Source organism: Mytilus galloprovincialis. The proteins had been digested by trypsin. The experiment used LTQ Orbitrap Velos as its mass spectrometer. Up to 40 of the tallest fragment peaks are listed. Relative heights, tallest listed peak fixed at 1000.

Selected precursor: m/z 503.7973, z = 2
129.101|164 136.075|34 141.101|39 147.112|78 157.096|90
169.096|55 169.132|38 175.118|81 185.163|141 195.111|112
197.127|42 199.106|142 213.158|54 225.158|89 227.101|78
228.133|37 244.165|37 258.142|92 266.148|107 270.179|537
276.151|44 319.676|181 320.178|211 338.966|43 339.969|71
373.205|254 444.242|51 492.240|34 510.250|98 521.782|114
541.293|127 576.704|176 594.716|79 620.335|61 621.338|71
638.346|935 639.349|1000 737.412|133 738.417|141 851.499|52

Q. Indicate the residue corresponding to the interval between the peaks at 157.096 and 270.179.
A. Here the gap is 113.083, a match for leucine or isoleucine (L/I) with its residue mass of 113.084.

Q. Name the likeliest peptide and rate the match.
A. GVIVPPAPEK
Match confidence: almost certain
Other possibilities: none found

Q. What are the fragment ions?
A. 147.11 [y1] | 276.15 [y2] | 373.21 [y3] | 444.24 [y4] | 541.29 [y5] | 638.35 [y6] | 319.68 [y6^2] | 737.41 [y7] | 157.10 [b2] | 270.18 [b3] | 258.14 [y2-18] | 620.34 [y6-18] | 129.10 [a2] | 141.10 [internal PA-28] | 169.10 [internal PA] | 169.13 [internal VP-28] | 185.16 [internal VI-28] | 195.11 [internal PP] | 197.13 [internal VP] | 199.11 [internal PE-28] | 213.16 [internal VI] | 227.10 [internal PE] | 266.15 [internal PPA] | 492.24 [internal PPAPE]